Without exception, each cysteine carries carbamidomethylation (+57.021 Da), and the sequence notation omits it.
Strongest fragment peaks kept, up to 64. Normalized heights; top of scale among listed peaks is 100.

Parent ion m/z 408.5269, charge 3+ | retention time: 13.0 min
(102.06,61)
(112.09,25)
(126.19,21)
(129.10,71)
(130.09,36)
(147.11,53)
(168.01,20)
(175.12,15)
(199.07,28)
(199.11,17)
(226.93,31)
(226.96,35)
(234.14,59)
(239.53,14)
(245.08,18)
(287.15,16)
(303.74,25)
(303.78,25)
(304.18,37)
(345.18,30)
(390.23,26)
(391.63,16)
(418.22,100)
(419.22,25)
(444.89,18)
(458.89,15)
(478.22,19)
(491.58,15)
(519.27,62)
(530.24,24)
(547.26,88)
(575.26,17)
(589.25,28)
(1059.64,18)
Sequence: RFNEAQDESK
Probability: 0.99
PTMs: none
Formula: C50H78N16O20
Calculated monoisotopic mass: 1222.5578 Da
Bond coverage: 6 of 9
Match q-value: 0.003
Source protein: ATP synthase subunit alpha, mitochondrial (blw, P35381)
Protein's organism: Drosophila melanogaster
Neutral mass: 1222.559 Da
Stretches of unproven order: R1-F2, A5-Q6, D7-E8
Fragment annotation:
102.06 E immonium
112.09 R-NH3 immonium
129.10 y1-H2O
130.09 y1-NH3
147.11 y1
234.14 y2
245.08 internal-DE
287.15 b2-NH3
304.18 b2
345.18 y3-H2O
390.23 a3
418.22 b3
478.22 y4
519.27 a4
530.24 b4-NH3
547.26 b4
589.25 y5-NH3

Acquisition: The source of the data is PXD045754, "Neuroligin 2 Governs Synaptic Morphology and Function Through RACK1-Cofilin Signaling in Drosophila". The analysed material came from Drosophila melanogaster. Sample details: extract: affinity pull-down. Enzyme: trypsin. Mass spectrometer Q Exactive, fragmentation HCD.